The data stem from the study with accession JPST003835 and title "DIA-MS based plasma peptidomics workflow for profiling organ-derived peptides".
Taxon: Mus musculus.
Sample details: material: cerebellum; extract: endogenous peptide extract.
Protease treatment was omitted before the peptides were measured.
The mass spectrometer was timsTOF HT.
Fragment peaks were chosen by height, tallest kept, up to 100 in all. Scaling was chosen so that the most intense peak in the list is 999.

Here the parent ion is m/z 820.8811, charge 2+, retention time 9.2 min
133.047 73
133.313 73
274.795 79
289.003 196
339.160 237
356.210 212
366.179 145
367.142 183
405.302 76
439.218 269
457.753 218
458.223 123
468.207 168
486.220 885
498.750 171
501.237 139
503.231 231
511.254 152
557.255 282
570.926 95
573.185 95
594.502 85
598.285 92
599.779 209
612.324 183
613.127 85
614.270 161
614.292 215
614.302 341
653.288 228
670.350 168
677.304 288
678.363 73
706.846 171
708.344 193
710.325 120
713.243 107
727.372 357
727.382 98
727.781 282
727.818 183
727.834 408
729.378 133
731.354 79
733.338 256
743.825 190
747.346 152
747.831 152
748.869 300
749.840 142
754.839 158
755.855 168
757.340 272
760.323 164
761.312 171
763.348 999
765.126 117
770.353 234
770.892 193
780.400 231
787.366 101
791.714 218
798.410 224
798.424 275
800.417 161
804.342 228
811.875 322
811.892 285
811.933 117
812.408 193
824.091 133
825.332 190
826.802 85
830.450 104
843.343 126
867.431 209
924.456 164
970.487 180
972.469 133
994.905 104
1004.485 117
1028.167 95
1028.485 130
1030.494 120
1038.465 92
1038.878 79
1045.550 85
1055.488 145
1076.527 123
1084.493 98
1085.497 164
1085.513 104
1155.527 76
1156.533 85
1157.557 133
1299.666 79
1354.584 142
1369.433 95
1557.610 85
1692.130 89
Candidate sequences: {"[Acetyl]-ADKEAGGGDAGPRETAP": "99%"}
Modified residues: acetylation on the N-terminus; Chemical formula: C66H105N21O28; Calculated mass: 1639.7438 Da; Precursor mass error: +2.3 ppm; Share of listed intensity explained: 33%; Protein's organism: Mus musculus; Neutral mass: 1639.748 Da; Order not fixed by the main ion series: A1-D2, K3-E4, G7-D9, P12-E14
Fragment annotation:
- 670.350: y6
- 727.372: y7
- 798.410: y8
- 1084.493: y12
- 1155.527: y13
- 706.846: y15++
- 486.220: b4
- 557.255: b5
- 614.270: b6
- 843.343: b9
- 677.304: b14++
- 727.834: b15++
- 763.348: b16++
- 780.400: y8-H2O
- 339.160: b3-H2O
- 468.207: b4-H2O
- 653.288: b7-H2O
- 825.332: b9-H2O
- 754.839: b16-NH3++
- 458.223: a4
- 811.875: precursor-H2O++
- 1156.533: y13 isotope